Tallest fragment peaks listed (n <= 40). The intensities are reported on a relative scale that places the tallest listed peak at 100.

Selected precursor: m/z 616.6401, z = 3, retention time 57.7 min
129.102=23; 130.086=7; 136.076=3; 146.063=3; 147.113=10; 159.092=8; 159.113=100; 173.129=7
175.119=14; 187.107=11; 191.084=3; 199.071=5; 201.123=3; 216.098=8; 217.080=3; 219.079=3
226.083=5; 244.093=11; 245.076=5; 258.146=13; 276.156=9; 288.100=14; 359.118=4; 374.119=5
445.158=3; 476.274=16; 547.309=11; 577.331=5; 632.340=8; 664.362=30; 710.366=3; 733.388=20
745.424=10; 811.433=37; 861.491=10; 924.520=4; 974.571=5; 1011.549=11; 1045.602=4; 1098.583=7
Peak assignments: 129.102 y_1-H2O, 130.086 y_1-NH3, 147.113 y_1, 159.092 immonium W, 159.113 a_2, 173.129 int(SI-CO), 187.107 b_2, 201.123 int(SI), 216.098 int(NE-CO), 217.080 int(ED-CO), 226.083 int(NE-H2O), 244.093 int(NE), 245.076 int(ED), 258.146 y_2-H2O, 276.156 y_2, 359.118 int(NED), 374.119 int(EDE), 445.158 int(DEEA), 476.274 y_4, 547.309 y_5, 733.388 y_6, 861.491 y_7, 974.571 y_8, 1045.602 y_9
Best match: SVNEDEEALKWASIEK (high, 99%)
Monoisotopic mass: 1846.8949 Da
Error: +1.9 ppm
Share of listed intensity explained: 66%
Bonds covered: 9 of 15
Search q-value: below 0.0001
Precursor neutral mass: 1846.898 Da
Stretches of unproven order: S1-V2, N3-E7, S13-I14

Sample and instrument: The biological source of the sample is Arabidopsis thaliana. Experimental condition: strain: Col-0; material: roots; treatment: naphthyl acetic acid; dose: 5 µM; time: 3 days after treatment (17 days growth); medium: 0.3x Murashige and Skoog, 1% sucrose, liquid; extract: anti-GFP co-immunoprecipitation of crosslinked microsomes. Proteins were subjected to digestion with trypsin. The mass spectrometer used for acquisition was Q Exactive.